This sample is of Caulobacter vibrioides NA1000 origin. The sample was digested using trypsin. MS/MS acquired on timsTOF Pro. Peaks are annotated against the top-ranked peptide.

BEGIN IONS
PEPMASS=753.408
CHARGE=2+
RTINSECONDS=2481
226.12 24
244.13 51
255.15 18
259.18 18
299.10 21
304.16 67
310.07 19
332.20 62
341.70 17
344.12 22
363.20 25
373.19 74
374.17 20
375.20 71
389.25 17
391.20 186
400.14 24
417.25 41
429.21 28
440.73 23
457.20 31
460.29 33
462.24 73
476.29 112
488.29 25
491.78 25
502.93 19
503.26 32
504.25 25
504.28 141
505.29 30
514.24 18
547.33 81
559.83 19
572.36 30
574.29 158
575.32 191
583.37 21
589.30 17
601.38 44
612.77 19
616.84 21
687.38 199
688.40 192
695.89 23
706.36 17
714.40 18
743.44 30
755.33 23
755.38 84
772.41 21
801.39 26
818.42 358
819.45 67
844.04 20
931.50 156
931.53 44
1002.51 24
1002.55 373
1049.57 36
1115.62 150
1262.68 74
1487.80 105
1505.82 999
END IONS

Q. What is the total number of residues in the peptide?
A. 13 residues.

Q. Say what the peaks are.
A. y(2) +ER (304.16) | y(3) +A (375.20) | y(4) +Q (503.26) | y(5) +A (574.29) | y(6) +L (687.38) | y(7) +M (818.42) | y(8) +I (931.50) | y(9) +A (1002.55) | y(10) +L (1115.62) | y(11) +F (1262.68) | y(12)++ +K (695.89) | b(2) +DK (244.13) | b(3) +F (391.20) | b(4) +L (504.28) | b(5) +A (575.32) | b(6) +I (688.40) | b(7) +M (819.45) | y(7)-NH3 (801.39) | b(2)-H2O (226.12) | b(3)-H2O (373.19) | b(3)-NH3 (374.17) | a(3) (363.20) | a(4) (476.29) | a(5) (547.33) | parent (1505.82) | internal FLA (332.20) | internal KFL (389.25)

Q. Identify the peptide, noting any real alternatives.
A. DKFLAIMLAQAER
Confidence: 0.99
Could also be: -

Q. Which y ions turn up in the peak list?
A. y2, y3, y4, y5, y6, y7, y8, y9, y10, y11 and y12.

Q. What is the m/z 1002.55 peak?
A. At m/z 1002.55: y(9), corresponding to the last 9 residues (AIMLAQAER), charge 1+.

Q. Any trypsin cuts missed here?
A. After K2; 1 in total.